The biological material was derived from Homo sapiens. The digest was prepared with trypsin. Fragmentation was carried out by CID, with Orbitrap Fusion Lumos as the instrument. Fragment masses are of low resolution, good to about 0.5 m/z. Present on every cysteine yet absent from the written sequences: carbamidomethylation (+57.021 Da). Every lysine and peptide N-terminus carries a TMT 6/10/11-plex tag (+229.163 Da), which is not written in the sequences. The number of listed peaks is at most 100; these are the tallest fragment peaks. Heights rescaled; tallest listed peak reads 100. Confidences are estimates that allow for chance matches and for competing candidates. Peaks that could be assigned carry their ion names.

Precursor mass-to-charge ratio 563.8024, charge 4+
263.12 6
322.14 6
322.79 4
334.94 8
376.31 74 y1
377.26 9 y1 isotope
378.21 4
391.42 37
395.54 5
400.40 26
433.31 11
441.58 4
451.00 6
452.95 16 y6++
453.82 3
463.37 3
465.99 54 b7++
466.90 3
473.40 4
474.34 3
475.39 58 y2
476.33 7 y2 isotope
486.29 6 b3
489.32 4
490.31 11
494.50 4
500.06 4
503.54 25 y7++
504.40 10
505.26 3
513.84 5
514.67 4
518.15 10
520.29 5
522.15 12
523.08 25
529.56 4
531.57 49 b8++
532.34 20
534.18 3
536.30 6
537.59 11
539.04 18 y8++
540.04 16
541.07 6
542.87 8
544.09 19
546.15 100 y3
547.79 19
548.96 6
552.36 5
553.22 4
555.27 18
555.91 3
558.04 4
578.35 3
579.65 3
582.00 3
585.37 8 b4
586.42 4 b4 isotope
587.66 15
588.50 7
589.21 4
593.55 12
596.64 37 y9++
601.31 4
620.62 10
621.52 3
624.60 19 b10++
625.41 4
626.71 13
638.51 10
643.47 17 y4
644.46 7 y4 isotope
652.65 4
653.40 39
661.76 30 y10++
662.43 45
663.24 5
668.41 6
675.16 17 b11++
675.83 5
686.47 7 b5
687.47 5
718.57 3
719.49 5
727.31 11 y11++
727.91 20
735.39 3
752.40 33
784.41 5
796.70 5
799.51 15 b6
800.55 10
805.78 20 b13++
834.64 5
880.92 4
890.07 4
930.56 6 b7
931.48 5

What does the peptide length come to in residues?
Peptide length = 17 residues.

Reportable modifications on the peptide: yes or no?
Yes. On the peptide: oxidation on M13.

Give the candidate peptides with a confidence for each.
GQAVTLMMDATNM[Oxidation]PAVK
Reliability: highly likely
Other possibilities: GQAVTLMM[Oxidation]DATNMPAVK - less likely

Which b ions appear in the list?
b3, b4, b5, b6, b7, b8, b10, b11 and b13.

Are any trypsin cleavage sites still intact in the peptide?
Missed cleavages: none.

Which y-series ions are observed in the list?
y1, y2, y3, y4, y6, y7, y8, y9, y10 and y11.